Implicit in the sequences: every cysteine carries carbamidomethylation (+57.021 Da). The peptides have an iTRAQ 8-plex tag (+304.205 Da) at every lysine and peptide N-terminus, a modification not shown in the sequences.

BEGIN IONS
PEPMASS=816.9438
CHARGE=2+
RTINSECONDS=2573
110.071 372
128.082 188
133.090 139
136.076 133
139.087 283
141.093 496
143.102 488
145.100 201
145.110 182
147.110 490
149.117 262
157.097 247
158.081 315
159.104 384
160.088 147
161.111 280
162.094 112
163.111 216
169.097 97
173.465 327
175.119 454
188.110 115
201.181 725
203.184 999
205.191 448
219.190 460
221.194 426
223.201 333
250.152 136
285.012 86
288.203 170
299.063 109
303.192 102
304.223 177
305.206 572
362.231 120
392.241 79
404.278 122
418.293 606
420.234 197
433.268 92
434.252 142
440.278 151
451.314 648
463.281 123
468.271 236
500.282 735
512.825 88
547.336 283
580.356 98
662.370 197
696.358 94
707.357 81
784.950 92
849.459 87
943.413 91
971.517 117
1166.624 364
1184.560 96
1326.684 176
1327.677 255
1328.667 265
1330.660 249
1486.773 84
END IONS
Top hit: IEN[Deamidated]CFVNK
Match probability: 0.25
Explained peaks: 451.314 y1 | 971.517 y5 | 418.293 b1 | 547.336 b2 | 662.370 b3

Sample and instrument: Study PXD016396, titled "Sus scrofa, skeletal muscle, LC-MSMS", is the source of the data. Species of origin: Sus scrofa domesticus. Conditions of this sample: run type: fraction series; strain: Duroc x Landrace x Large White crossbred; material: longissimus dorsi skeletal muscle; multiplexed diets: control (1.31% lysine), lysine deficiency (0.83% lysine), lysine rescue, pooled reference; fraction: 10. The proteins were cleaved with trypsin. Fragmentation: HCD; instrument: Orbitrap Fusion.